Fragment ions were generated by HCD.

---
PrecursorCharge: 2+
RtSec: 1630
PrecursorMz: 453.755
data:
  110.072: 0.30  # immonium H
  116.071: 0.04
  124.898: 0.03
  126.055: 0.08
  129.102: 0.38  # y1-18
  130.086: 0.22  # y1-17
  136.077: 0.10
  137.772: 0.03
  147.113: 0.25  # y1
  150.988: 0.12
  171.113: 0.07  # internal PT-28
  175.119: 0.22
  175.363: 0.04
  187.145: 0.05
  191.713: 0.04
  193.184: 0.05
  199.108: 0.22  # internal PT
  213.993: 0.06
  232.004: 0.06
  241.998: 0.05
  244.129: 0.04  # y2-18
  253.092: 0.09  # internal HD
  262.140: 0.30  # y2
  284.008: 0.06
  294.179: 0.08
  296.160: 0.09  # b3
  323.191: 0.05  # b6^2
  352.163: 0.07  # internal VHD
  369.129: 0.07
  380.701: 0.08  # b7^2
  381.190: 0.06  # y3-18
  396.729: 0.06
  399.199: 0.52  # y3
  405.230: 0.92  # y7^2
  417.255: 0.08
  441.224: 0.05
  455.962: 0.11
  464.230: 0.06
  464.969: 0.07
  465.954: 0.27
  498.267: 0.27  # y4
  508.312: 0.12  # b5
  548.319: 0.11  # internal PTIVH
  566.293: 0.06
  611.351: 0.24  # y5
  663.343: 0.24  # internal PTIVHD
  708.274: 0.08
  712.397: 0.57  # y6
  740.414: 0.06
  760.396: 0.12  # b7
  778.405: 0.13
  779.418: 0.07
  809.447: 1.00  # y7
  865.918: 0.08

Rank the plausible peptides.
PPTIVHDK (99%)

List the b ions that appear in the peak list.
b3, b5, b6 and b7.

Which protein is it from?
Target of Myb1 membrane trafficking protein (TOM1, O60784), residues 109 to 116.

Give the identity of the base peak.
m/z: 809.447 | Ion: y7 | Description: the last 7 residues (PTIVHDK), charge 1+